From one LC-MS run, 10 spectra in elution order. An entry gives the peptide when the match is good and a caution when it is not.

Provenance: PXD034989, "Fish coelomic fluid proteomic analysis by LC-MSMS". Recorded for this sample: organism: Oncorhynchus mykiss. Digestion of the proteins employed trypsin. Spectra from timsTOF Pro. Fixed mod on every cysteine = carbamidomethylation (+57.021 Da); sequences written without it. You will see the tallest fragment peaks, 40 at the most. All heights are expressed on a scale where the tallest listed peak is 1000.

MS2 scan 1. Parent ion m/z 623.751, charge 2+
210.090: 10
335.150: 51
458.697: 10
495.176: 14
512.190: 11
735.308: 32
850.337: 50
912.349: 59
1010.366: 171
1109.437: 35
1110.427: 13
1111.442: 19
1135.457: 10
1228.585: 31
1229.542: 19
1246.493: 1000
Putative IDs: {"HVCDGEVDCR": "very strong"}
Fragment matches: 1246.493 (parent) | 1010.366 (y8) | 912.349 (b8) | 335.150 (y2) | 850.337 (y7) | 1109.437 (y9) | 735.308 (y6) | 512.190 (b4)

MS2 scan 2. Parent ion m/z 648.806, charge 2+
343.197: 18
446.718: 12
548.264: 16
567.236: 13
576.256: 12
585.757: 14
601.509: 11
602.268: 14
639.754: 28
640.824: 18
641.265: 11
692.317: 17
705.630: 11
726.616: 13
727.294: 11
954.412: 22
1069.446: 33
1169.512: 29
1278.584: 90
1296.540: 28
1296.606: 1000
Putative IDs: {"KVDDFSGSNEAK": "strong"}
Fragment matches: 1296.606 (parent) | 1069.446 (y10) | 954.412 (y9) | 343.197 (b3) | 692.317 (b6) | 548.264 (y5) | 567.236 (b11-NH3 2+)

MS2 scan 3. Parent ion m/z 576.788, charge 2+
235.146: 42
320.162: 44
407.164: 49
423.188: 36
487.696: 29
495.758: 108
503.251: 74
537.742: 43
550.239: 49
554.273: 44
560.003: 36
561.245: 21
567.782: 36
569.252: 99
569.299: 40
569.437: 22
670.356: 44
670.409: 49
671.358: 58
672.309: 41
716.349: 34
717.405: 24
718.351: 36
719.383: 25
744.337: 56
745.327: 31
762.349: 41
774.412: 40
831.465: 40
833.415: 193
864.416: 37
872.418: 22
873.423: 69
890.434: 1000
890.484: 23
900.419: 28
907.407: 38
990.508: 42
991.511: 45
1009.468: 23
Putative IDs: {"YVGYTEHGVK": "very strong"}
Fragment matches: 890.434 (y8) | 833.415 (y7) | 873.423 (y8-NH3) | 320.162 (b3) | 670.356 (y6) | 235.146 (a2) | 569.299 (y5) | 907.407 (b8) | 567.782 (parent-H2O 2+) | 872.418 (y8-H2O)

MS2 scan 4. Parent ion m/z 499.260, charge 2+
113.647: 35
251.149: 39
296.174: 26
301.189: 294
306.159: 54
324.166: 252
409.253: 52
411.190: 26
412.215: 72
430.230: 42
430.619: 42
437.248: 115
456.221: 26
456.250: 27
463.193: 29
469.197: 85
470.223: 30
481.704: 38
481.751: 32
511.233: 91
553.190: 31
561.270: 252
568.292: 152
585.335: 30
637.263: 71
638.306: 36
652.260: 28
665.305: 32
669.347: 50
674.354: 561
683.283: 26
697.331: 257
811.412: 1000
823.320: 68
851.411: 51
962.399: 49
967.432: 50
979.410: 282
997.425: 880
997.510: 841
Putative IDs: {"SVHIMEPGK": "very strong"}
Fragment matches: 811.412 (y7) | 997.510 (parent) | 674.354 (y6) | 301.189 (y3) | 697.331 (b6) | 324.166 (b3) | 561.270 (y5) | 568.292 (b5) | 437.248 (b4) | 511.233 (internal HIME) | 412.215 (y4-H2O) | 306.159 (b3-H2O) | 409.253 (a4) | 851.411 (b8) | 430.230 (y4) | 251.149 (internal HI) | 296.174 (a3)

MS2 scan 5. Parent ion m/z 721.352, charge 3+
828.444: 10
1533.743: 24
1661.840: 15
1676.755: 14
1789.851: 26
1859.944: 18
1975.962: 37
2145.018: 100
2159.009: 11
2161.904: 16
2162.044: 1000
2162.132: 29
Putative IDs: {"WDAQKPHNHGYSPSALPEK": "strong"}
Fragment matches: 2162.044 (parent) | 1975.962 (y18) | 1789.851 (b16) | 1533.743 (y14) | 1661.840 (y15) | 1676.755 (b15) | 828.444 (y8)

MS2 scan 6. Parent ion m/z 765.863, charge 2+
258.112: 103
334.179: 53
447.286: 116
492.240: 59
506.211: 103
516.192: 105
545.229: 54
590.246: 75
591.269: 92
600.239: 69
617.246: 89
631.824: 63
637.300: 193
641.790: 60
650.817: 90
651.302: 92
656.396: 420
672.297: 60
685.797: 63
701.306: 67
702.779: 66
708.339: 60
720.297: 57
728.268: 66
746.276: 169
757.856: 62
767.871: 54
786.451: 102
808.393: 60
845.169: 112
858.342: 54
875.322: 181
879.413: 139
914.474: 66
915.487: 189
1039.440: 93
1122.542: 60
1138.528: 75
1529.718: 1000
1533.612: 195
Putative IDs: {"TEEEQEEPLIADK": "strong"}
Fragment matches: 656.396 (y6) | 875.322 (b7) | 746.276 (b6) | 516.192 (internal EEEQ) | 650.817 (y11 2+) | 617.246 (b5) | 728.268 (b6-H2O) | 914.474 (y8)

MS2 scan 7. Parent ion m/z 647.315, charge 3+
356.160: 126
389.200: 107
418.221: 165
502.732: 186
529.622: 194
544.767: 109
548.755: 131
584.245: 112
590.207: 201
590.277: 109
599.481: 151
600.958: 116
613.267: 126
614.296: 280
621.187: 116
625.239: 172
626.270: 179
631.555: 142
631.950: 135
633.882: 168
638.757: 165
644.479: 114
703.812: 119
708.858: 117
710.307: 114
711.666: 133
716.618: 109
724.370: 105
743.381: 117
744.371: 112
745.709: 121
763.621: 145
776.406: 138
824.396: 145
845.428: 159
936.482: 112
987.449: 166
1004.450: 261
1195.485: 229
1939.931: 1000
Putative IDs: {"TPGESHTLICTGSGFTFK": "weak"}
Fragment matches: 1939.931 (parent) | 1004.450 (y9) | 502.732 (y9 2+) | 548.755 (b10 2+) | 743.381 (y7) | 710.307 (b7) | 936.482 (b9) | 590.277 (b11-H2O 2+)

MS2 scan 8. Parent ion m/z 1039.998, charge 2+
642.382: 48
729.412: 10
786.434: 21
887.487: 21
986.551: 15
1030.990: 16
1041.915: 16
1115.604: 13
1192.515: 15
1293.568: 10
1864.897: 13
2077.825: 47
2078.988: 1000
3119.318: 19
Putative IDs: {"VDGSSSSGTWEVTGSPGVLEK": "strong"}
Source protein: Ig-like domain-containing protein (A0A8K9X9K1) | Location: 184-204
Fragment matches: 2078.988 (parent) | 642.382 (y6) | 887.487 (y9) | 786.434 (y8) | 1030.990 (parent-H2O 2+) | 986.551 (y10) | 1192.515 (b12) | 1115.604 (y11) | 1864.897 (y19) | 1293.568 (b13) | 729.412 (y7)

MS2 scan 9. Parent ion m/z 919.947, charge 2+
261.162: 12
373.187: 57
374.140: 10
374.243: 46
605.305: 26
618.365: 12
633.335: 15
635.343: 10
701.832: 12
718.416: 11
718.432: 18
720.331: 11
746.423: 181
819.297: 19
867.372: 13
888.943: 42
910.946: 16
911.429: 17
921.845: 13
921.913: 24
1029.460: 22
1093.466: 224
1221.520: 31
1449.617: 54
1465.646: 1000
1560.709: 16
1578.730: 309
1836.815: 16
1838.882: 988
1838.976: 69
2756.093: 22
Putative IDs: {"LFLPFQPEM(ox)DGCIQK": "very strong"}
Source protein: Sex hormone-binding globulin (shbg, Q2WFI5) | Location: 181-195
Fragment matches: 1465.646 (y12) | 1838.882 (parent) | 1578.730 (y13) | 1093.466 (y9) | 746.423 (b6) | 373.187 (internal PFQ) | 374.243 (b3) | 1221.520 (y10) | 605.305 (y5) | 1029.460 (y9-CH4SO) | 718.432 (a6) | 911.429 (parent-NH3 2+) | 1560.709 (y13-H2O) | 910.946 (parent-H2O 2+) | 867.372 (y7) | 618.365 (b5) | 261.162 (b2) | 720.331 (y6) | 374.140 (internal PEM(ox))

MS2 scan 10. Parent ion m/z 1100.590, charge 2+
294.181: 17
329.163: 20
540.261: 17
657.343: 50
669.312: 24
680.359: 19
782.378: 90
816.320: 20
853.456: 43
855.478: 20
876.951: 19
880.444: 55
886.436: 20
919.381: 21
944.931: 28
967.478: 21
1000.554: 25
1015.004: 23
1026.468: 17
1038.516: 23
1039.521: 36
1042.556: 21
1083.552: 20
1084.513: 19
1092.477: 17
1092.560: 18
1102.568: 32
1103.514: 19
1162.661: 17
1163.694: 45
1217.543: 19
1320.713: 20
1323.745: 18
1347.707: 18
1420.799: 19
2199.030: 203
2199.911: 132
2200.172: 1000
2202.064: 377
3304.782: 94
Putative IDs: {"EAPDSPAIVSAPLVPVPVCPGK": "strong"}
Fragment matches: 2200.172 (parent) | 880.444 (b9) | 657.343 (y6) | 853.456 (y8) | 1000.554 (y20 2+) | 1038.516 (b11) | 967.478 (b10) | 1347.707 (b14) | 1162.661 (y11)